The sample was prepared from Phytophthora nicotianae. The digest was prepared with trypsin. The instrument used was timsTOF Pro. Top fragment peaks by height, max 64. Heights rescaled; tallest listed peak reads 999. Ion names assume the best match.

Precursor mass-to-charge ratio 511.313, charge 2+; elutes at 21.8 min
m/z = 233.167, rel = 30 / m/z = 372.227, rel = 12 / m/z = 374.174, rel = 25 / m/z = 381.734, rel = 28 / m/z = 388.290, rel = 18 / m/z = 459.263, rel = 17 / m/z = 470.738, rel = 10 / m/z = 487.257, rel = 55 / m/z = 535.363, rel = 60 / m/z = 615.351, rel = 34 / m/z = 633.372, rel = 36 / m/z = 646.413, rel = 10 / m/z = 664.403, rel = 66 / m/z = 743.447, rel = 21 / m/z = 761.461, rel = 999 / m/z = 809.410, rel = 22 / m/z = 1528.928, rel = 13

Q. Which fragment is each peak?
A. 388.290 y3 +IKK; 535.363 y4 +F; 664.403 y5 +E; 761.461 y6 +P; 487.257 b4; 743.447 y6-H2O; 372.227 y6-H2O 2+; 233.167 a2; 459.263 a4; 374.174 PEF internal; 615.351 PEFIK internal

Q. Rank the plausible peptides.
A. FIPEFIKK
Est. probability: 0.99

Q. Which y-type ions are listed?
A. y3, y4, y5 and y6.